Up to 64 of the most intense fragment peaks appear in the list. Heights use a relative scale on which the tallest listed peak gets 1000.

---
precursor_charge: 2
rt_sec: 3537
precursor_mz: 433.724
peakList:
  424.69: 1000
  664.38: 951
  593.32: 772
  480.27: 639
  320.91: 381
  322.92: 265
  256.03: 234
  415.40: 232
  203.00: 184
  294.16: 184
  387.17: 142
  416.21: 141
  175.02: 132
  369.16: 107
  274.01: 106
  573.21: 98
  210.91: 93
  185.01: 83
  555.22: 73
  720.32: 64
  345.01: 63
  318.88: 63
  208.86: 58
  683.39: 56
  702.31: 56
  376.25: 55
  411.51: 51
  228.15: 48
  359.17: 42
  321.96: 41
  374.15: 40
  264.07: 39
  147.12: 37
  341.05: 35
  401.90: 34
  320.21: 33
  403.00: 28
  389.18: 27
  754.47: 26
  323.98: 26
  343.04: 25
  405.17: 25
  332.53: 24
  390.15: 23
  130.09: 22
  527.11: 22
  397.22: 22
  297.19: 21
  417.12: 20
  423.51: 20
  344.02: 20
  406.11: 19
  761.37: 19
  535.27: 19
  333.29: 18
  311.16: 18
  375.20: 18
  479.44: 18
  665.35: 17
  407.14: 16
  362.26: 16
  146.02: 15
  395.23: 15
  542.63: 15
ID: DSALWFK
Confidence: 99%
Next best: none found
Chemical formula: C42H59N9O11
Matched intensity: 70%
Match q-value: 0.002
Residues the ladder does not order: none
Annotation: 130.09: y1-NH3; 147.12: y1; 175.02: a2; 185.01: b2-H2O; 203.00: b2; 256.03: b3-H2O; 274.01: b3; 294.16: y2; 297.19: y4²⁺; 359.17: a4; 369.16: b4-H2O; 376.25: y6²⁺; 387.17: b4; 424.69: precursor-H2O²⁺; 480.27: y3; 555.22: b5-H2O; 573.21: b5; 593.32: y4; 664.38: y5; 665.35: y5 iso1; 702.31: b6-H2O; 720.32: b6

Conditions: The proteins underwent trypsin digestion. Spectra were recorded on LTQ Orbitrap Velos using CID fragmentation. Low-resolution MS/MS; allow 0.5 m/z on fragment masses.